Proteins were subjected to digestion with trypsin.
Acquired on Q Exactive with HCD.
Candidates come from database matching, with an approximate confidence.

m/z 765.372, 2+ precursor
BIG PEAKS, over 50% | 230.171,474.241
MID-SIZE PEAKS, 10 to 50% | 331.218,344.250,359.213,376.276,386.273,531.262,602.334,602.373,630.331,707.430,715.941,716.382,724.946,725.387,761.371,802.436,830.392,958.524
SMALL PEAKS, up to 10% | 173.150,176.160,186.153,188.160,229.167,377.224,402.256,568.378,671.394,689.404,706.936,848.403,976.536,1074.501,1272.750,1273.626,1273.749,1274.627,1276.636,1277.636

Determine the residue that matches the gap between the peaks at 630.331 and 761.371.
The step is 131.040; methionine (M) has residue mass 131.040 and matches it.

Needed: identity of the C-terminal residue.
Lysine, symbol K.

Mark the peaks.
- 376.28: y1+ +K(+229.16)
- 602.37: y3+ +PE
- 359.21: b1+ +(+229.16)-E
- 474.24: b2+ +D
- 531.26: b3+ +G
- 630.33: b4+ +V
- 761.37: b5+ +M
- 671.39: y4-H3PO4+
- 802.44: y5-H3PO4+
- 958.52: y7-H3PO4+
- 830.39: b6-H3PO4+
- 331.22: a1+
- 602.33: a4+
- 716.38: precursor-H3PO4++
- 230.17: whole tag

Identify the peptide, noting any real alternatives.
(+229.16)-EDGVMS(+79.97)PEK(+229.16)
Certainty: 99%

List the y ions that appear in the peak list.
y1 and y3.

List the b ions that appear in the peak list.
b1, b2, b3, b4 and b5.

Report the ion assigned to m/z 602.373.
It is y3+ at m/z 602.373: the last 3 residues (PEK), charge 1+.